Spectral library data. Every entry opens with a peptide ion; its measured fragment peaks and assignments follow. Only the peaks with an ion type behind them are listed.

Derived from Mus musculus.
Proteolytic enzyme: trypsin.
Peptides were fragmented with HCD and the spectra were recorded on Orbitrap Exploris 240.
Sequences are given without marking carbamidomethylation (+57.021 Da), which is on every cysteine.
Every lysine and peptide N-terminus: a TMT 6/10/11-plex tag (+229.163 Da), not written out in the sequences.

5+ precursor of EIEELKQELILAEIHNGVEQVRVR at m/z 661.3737
110.07	39	immonium H
175.12	16	y1
230.17	23	tag ion
398.55	17	y10 3+
471.77	13	y8 2+
528.79	29	y9 2+
588.81	13	y10-NH3 2+
597.32	48	y10 2+
600.86	51	b6 2+
601.33	10	b3
653.86	34	y11 2+
664.88	34	b7 2+
718.38	17	y12 2+
729.40	100	b8 2+
730.36	20	b4
753.90	40	y13 2+
785.94	64	b9 2+
810.44	40	y14 2+
842.49	43	b10 2+
866.98	12	y15 2+
899.03	16	b11 2+
934.55	11	b12 2+
999.06	13	b13 2+
1039.55	11	y9-NH3
ID confidence: 99%